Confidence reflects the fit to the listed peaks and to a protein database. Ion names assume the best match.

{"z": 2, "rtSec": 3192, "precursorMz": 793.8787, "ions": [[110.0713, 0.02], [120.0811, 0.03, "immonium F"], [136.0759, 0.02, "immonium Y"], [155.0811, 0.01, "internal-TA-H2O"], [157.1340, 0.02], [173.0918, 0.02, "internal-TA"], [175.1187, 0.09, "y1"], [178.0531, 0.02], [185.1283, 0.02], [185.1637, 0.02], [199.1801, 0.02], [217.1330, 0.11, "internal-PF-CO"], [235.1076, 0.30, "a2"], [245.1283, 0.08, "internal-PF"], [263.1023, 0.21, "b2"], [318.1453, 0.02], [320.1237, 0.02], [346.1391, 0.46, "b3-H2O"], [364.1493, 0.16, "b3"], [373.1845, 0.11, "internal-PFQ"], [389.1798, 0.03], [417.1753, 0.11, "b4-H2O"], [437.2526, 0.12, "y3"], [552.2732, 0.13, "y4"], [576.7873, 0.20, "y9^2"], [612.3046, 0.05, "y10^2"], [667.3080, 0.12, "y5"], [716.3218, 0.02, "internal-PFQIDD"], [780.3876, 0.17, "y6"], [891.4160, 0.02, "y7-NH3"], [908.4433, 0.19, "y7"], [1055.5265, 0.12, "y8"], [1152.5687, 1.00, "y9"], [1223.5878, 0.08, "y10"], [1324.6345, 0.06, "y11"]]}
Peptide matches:
  DFTAPFQIDDYVR (very high)
PTMs: none | Monoisotopic mass: 1585.7413 Da | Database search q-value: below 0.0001 | Species: Amycolatopsis mediterranei | Precursor neutral mass: 1585.743 Da | Stretches of unproven order: D1-F2, Y11-V12

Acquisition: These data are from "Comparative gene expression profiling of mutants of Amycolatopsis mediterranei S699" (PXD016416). Organism of origin: Amycolatopsis mediterranei S699. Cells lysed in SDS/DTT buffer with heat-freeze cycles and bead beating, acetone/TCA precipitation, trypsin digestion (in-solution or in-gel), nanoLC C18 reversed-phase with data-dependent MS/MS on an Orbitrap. Peptides were generated by digestion with trypsin. The spectra were recorded on Q Exactive.